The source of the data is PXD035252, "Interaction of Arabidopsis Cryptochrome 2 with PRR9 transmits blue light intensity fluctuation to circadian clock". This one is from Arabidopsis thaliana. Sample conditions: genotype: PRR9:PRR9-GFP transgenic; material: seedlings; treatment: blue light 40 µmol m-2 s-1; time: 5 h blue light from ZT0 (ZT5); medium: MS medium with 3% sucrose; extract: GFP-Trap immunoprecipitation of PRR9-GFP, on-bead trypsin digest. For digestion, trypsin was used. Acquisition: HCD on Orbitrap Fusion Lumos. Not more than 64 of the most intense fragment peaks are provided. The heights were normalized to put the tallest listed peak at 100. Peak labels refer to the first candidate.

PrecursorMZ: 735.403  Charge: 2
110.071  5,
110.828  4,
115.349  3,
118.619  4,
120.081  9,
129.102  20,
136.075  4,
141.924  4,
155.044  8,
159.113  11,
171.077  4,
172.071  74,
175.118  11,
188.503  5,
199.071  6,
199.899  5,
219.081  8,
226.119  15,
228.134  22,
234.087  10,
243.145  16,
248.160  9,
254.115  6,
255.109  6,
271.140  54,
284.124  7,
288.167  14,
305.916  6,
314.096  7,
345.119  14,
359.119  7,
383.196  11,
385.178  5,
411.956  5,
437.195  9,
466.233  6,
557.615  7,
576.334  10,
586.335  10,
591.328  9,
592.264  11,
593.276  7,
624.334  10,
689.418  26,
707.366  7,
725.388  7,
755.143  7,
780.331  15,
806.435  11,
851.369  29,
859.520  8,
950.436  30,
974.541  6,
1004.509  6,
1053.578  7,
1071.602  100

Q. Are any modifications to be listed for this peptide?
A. No, none to report.

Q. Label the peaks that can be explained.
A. {"248.16": "y2", "576.33": "y5", "689.42": "y6", "859.52": "y8", "974.54": "y9", "1071.60": "y10", "172.07": "b2", "271.14": "b3", "129.10": "y1-H2O", "591.33": "y11-H2O(2+)", "155.04": "b2-NH3", "254.12": "b3-NH3", "1004.51": "b10-H2O", "243.15": "a3", "226.12": "internal-QP", "228.13": "internal-VQ", "284.12": "internal-PDA", "624.33": "internal-PDAVLQ"}

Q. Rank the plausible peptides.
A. GNVQPDAVLQTVTK, probability 99%

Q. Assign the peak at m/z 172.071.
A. m/z 172.071, ion b2, the first 2 residues (GN), charge 1+.

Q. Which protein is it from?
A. Copper transport protein ATX1 (ATX1, Q94BT9), residues 46 to 59 (other genes whose proteins hold it: 2).